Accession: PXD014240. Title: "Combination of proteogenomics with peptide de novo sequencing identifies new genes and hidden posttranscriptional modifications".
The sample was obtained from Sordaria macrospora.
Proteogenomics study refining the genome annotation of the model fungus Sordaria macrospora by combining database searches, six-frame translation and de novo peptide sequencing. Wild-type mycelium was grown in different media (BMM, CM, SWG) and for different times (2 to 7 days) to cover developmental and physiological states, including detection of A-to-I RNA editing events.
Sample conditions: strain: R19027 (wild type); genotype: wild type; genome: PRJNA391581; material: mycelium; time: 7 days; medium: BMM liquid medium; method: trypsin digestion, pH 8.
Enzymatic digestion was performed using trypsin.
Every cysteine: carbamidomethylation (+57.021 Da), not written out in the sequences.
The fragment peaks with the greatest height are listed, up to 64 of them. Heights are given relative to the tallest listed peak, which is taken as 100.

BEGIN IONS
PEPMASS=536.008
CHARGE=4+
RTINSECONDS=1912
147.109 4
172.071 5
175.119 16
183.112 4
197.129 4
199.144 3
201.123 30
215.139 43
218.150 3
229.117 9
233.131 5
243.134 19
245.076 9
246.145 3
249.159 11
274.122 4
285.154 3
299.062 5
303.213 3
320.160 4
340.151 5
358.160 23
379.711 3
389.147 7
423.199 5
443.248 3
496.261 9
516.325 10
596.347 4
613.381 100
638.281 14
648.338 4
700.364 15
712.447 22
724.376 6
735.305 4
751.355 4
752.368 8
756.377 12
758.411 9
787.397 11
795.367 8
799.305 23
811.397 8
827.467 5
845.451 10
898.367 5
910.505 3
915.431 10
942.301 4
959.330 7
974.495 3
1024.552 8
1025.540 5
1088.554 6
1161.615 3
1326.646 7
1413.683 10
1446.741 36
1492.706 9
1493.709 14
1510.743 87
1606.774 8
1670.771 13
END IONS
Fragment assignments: 175.119 (y1), 197.129 (internal-VP), 201.123 (internal-DL-CO), 215.139 (a2), 229.117 (internal-DL), 243.134 (b2), 245.076 (internal-ED), 274.122 (internal-LC), 303.213 (y2), 340.151 (b3-H2O), 358.160 (b3), 389.147 (internal-DLC), 423.199 (internal-PSTH), 516.325 (y4), 596.347 (y5-NH3), 613.381 (y5), 712.447 (y6), 827.467 (y7), 910.505 (y8-CH4SO), 1024.552 (y9-CH4SO), 1088.554 (y9), 1161.615 (y10-CH4SO), 1326.646 (y11), 1413.683 (y12), 1446.741 (y13-CH4SO), 1493.709 (y13-NH3), 1510.743 (y13), 1606.774 (y14-CH4SO), 1670.771 (y14)
Hits:
- LEDLCPSTHNM[Oxidation]DVPNVKR (confidence 99%)
Chemical formula: C88H145N27O31S2
Calculated monoisotopic mass: 2140.0041 Da
Cleavages seen: 13 of 17
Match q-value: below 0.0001
Protein match: Eukaryotic translation initiation factor 5A (SMACR_01714, A0A8S9A1U8)
Position in protein: 76-93
Organism: Sordaria macrospora
Precursor neutral mass: 2140.003 Da
Residues the ladder does not order: L1-E2, T8-H9, N10-M11, N15-V16